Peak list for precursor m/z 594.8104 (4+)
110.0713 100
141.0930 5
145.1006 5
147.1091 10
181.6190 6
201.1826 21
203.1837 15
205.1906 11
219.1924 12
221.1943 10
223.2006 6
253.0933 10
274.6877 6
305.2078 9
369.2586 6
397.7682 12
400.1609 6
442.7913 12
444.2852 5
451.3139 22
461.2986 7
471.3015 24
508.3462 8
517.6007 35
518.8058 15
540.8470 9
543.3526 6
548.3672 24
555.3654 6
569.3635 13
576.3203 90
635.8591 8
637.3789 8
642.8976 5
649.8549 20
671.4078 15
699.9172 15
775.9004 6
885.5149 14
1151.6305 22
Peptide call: [+304.2054]-RVFITDDFHDM[+15.9949]MPK[+304.2054] (confidence 0.55); or [+304.2054]-RVFITDDFHDMM[+15.9949]PK[+304.2054] (confidence 0.45)
Protein's organism: Capra hircus; Neutral mass: 2375.212 Da
Fragment assignments (best match): immonium H 110.0713, internal-HD 253.0933, y2++ 274.6877, internal-DFH 400.1609, y1 451.3139, b5++ 461.2986, b10+++ 517.6007, b6++ 518.8058, b2-NH3 543.3526, y2 548.3672, b7++ 576.3203, b8++ 649.8549, b10++ 775.9004, b7 1151.6305

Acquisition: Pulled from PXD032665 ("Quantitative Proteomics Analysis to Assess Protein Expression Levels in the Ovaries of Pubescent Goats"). The biological material was derived from Capra hircus. The sample: strain: Anhui white goat; material: ovary; itraq mix: prepubertal and pubertal ovaries. enzyme=trypsin. Which instrument? Q Exactive HF.